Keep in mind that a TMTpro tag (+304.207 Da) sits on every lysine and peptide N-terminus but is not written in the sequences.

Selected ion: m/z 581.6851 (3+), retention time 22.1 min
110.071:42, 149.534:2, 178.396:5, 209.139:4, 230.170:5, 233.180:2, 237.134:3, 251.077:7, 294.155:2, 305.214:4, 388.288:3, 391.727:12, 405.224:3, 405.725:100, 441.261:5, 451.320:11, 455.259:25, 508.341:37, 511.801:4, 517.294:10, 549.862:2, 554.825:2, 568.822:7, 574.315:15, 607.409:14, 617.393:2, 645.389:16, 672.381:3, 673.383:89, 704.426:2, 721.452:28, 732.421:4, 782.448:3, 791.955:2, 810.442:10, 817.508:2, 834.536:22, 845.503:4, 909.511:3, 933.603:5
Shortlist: {"PDGVHVINVGK": 0.99}
Modifications: only the fixed ones
Precursor error: -0.1 ppm
Intensity explained: 88%
Bond coverage: 9 of 10
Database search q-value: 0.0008
Measured neutral mass: 1742.033 Da
Order not fixed by the main ion series: P1-D2
Peak annotations:
imm H	110.07
internal VH-28	209.14
internal VH	237.13
internal GVH	294.16
whole tag	305.21
b5^2+	405.73
y1	451.32
b6^2+	455.26
y2	508.34
b7^2+	511.80
b2	517.29
b8^2+	568.82
b3	574.32
y3	607.41
a4	645.39
b4	673.38
y4-17	704.43
y4	721.45
a5	782.45
b5	810.44
y5-17	817.51
y5	834.54
b6	909.51
y6	933.60

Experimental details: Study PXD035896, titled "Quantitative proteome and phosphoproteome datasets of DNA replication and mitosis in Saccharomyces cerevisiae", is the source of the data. The biological material was derived from Saccharomyces cerevisiae. Conditions of this sample: strain: W303; material: cells; genotype: wild type; medium: YEPD (yeast extract, peptone, glucose); method: TMT isobaric labelling. The proteins were cleaved with trypsin. Fragmentation method: HCD.